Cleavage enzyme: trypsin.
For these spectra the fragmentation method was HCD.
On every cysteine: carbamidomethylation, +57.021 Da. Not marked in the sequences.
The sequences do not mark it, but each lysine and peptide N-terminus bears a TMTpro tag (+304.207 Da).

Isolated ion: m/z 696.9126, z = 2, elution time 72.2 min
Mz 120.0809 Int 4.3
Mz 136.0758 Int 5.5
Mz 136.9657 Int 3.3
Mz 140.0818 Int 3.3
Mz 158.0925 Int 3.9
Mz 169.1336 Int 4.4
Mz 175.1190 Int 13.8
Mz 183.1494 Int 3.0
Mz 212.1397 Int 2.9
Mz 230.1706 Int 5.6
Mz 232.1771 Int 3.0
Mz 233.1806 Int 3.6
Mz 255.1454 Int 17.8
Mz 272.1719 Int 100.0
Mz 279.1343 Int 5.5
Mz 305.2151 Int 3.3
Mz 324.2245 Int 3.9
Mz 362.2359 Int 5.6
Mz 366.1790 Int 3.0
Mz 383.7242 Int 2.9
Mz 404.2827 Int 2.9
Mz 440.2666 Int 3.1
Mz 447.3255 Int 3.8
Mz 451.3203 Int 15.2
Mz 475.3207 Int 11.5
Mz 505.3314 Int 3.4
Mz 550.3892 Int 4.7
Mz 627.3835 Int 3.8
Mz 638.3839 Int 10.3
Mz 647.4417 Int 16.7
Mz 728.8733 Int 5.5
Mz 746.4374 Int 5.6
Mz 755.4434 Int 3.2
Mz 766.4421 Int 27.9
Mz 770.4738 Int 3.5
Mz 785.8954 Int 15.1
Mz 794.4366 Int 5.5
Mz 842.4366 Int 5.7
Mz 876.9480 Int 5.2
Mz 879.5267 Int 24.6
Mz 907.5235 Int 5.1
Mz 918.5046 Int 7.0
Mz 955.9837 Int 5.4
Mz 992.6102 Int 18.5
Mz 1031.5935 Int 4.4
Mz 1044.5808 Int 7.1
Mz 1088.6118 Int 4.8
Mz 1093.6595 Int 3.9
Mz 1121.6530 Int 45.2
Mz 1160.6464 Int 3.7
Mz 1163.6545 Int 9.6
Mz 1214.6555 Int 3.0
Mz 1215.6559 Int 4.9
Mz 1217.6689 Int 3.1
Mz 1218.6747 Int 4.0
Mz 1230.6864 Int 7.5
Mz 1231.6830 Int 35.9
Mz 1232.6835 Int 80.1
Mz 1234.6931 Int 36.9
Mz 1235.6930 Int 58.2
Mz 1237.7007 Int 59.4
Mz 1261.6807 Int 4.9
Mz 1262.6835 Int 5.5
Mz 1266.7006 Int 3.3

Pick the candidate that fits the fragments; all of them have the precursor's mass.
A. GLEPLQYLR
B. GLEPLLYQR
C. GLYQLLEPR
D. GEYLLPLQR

Answer: C
Ion types: b and y; matched: 5 for A, 5 for B, 13 for C and 3 for D.

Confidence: very strong
Labelled peaks:
136.0758 immonium Y
158.0925 y1-NH3
175.1190 y1
255.1454 y2-NH3
272.1719 y2
305.2151 cleaved tag
362.2359 b1
447.3255 a2
475.3207 b2
627.3835 y5
638.3839 b3
755.4434 y6
766.4421 b4
879.5267 b5
918.5046 y7
992.6102 b6
1031.5935 y8
1093.6595 a7
1121.6530 b7